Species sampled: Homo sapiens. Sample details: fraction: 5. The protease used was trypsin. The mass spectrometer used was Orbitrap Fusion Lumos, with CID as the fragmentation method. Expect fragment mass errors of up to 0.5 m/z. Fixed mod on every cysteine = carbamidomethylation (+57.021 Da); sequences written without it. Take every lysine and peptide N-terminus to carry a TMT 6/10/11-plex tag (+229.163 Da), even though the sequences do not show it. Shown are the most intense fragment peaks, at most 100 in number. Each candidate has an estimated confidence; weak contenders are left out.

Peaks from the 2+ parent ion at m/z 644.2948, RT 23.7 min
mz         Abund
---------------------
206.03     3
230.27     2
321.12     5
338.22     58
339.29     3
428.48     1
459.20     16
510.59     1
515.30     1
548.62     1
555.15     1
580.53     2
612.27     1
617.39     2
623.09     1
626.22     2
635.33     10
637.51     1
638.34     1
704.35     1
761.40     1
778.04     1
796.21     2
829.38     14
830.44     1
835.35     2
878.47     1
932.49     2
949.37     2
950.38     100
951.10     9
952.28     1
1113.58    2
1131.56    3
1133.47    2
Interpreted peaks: 338.22 y2; 829.38 y7; 459.20 b3; 950.38 b8; 321.12 y2-NH3; 635.33 precursor-H2O 2+; 830.44 y7 isotope
Proposed peptide: GGDGTSMDYR [near certain, 99%]
Mods: only the fixed ones; Elemental formula: C49[13C]4H83N14[15N]O20S; Cleavages seen: 2 of 9; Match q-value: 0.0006; From protein: RNA-binding protein 6 (RBM6, P78332); Position in protein: 137-146; Species: Homo sapiens; Measured neutral mass: 1286.575 Da; Order not shown by the fragments: G1-D3, G4-D8, Y9-R10